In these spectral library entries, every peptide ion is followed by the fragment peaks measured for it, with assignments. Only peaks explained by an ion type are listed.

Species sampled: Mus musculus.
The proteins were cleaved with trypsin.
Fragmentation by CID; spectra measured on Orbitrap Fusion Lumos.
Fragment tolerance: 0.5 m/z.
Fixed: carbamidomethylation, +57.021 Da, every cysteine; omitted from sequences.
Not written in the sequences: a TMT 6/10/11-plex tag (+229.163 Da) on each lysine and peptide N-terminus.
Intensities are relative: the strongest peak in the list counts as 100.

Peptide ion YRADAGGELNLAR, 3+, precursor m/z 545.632
175.1 5 "y1", 246.1 2 "y2", 368.2 100 "b4^2+", 473.3 12 "y4", 521.3 2 "a2", 525.3 28 "b8^2+", 586.3 14 "y5", 587.2 3 "y5 M+1", 638.9 47 "b10^2+", 695.4 22 "b11^2+"
715.4 3 "y6", 718.3 9 "b4-NH3", 731.1 29 "b12^2+", 829.4 8 "y8", 830.4 3 "y8 M+1", 900.4 31 "y9", 901.3 13 "y9 M+1"
Estimated confidence: 99%

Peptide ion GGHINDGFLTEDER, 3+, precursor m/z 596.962
241.1 8 "b3^2+", 297.6 9 "b4^2+", 304.1 57 "y2", 344.2 6 "b2", 354.7 35 "b5^2+", 412.2 49 "b6^2+", 440.8 87 "b7^2+", 481.3 54 "b3", 482.2 10 "b3 M+1", 514.2 71 "b8^2+"
548.1 19 "y4", 549.1 9 "y4 M+1", 571.0 48 "b9^2+", 649.3 61 "y5", 650.2 16 "y5 M+1", 676.9 11 "b11-H2O^2+", 734.5 30 "b12-H2O^2+", 743.6 100 "b12^2+", 762.3 63 "y6", 763.3 24 "y6 M+1"
808.1 10 "b13^2+", 909.4 13 "y7", 966.4 27 "y8", 967.4 11 "y8 M+1", 1027.4 10 "b8", 1081.4 16 "y9", 1082.4 8 "y9 M+1", 1195.5 11 "y10", 1196.4 8 "y10 M+1"
Estimated confidence: 99%